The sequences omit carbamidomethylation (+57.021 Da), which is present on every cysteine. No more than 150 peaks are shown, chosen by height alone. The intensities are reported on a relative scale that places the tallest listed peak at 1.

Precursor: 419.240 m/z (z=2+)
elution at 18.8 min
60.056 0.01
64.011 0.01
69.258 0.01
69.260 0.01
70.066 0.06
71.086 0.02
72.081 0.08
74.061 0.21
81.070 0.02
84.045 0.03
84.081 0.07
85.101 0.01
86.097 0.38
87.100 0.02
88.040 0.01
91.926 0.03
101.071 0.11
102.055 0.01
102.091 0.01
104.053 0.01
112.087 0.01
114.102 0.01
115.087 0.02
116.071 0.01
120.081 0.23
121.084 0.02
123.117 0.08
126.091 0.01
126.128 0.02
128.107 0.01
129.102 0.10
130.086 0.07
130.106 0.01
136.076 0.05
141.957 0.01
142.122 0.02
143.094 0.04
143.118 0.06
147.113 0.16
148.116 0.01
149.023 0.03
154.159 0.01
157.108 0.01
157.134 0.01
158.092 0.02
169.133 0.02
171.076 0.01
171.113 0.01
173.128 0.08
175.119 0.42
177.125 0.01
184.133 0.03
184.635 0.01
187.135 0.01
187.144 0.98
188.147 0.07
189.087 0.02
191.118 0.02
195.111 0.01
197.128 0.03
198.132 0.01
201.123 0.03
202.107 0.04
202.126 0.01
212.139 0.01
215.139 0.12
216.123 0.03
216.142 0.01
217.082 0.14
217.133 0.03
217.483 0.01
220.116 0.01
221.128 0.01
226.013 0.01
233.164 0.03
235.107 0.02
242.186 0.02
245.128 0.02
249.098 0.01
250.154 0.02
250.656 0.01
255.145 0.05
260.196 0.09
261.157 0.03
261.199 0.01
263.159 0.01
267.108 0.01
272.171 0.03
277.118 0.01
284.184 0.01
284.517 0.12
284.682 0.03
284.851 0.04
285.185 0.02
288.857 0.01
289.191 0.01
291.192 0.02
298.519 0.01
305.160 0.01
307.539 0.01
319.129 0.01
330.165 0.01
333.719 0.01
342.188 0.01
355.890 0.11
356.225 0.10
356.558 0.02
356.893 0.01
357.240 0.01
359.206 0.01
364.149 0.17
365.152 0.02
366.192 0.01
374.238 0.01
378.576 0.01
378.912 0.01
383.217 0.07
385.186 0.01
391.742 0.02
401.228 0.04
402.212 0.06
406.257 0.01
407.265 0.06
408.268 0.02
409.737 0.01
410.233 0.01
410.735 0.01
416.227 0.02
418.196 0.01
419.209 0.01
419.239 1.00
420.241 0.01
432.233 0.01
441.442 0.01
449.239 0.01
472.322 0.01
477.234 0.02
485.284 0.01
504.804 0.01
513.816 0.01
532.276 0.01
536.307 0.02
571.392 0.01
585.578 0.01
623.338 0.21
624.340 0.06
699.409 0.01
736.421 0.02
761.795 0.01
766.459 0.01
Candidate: TLSEFLK (99%)
Modified residues: none; Formula: C39H64N8O12; Calculated monoisotopic mass: 836.4644 Da; Bond coverage: 6 of 6; From protein: Dihydrofolate synthase/folylpolyglutamate synthase (Cthe_1384, A3DF87); Position in protein: 318-324; Protein's organism: Acetivibrio thermocellus
Peak identities: y1 147.113 | y2 260.196 | y3 407.265 | y4 536.307 | y5 623.338 | y6 736.421 | b2 215.139 | y1-H2O 129.102 | y1-NH3 130.086 | y2-H2O 242.186 | b2-H2O 197.128 | a1 74.061 | a2 187.144 | precursor-H2O²⁺ 410.233 | precursor²⁺ 419.239 | LS-CO internal 173.128 | SE-CO internal 189.087 | LS internal 201.123 | SE internal 217.082 | FL-CO internal 233.164 | FL internal 261.157 | EF internal 277.118 | LSE internal 330.165 | SEF internal 364.149 | LSEF internal 477.234 | imm. E-H2O 84.045 | imm. K-NH3 84.081 | imm. L/I 86.097 | imm. E 102.055 | imm. F 120.081 | imm. L/I 13C 87.100 | imm. F 13C 121.084 | y1-H2O 13C 130.106 | y1 13C 148.116 | a2 13C 188.147 | b2-H2O 13C 198.132 | LS internal 13C 202.126 | b2 13C 216.142 | y2 13C 261.199 | SEF internal 13C 365.152 | y3 13C 408.268 | precursor-H2O²⁺ 13C 410.735 | y5 13C 624.340

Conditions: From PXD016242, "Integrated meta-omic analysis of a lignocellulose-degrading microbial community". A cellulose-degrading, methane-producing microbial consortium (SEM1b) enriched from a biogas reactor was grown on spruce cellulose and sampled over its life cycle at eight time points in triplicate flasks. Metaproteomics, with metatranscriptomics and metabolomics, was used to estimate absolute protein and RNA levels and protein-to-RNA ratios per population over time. The sample: organism: SEM1b microbial consortium (Ruminiclostridium thermocellum, Coprothermobacter proteolyticus, Methanothermobacter thermautotrophicus and others); material: cells from culture; medium: spruce cellulose medium; time: 18 h. Protein digestion was performed with trypsin. The peptide ions were fragmented by HCD; the mass spectrometer was Q Exactive.